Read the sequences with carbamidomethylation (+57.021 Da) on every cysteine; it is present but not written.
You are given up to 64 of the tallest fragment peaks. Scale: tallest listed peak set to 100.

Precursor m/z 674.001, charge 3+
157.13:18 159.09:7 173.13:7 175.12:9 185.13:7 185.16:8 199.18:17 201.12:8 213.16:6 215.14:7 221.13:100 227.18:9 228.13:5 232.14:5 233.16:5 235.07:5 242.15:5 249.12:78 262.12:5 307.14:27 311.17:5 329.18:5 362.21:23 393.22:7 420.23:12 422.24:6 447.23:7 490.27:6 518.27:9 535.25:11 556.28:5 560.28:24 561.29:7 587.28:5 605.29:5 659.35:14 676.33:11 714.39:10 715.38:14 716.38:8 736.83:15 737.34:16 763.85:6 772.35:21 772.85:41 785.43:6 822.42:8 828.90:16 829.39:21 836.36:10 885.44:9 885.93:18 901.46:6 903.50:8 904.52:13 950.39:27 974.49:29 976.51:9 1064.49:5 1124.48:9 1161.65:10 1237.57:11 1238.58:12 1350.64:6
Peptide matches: {"M[+15.9949]SLGLPVAATINCADNTGAK": "very likely"}
PTMs: oxidation on M1 | Theoretical neutral mass: 2018.9765 Da | Intensity explained: 12% | Backbone bonds with an ion: 9 of 19 | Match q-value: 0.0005
Peak annotations: 950.39 y9, 676.33 y7, 836.36 y8, 714.39 b7, 518.27 b5, 201.12 y2-17, 490.27 y5, 785.43 b8, 587.28 y6-18, 605.29 y6, 235.07 b2

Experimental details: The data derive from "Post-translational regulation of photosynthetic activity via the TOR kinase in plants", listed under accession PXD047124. Source organism: Nicotiana benthamiana. Digest: trypsin. Note that the data were acquired on Q Exactive with HCD fragmentation.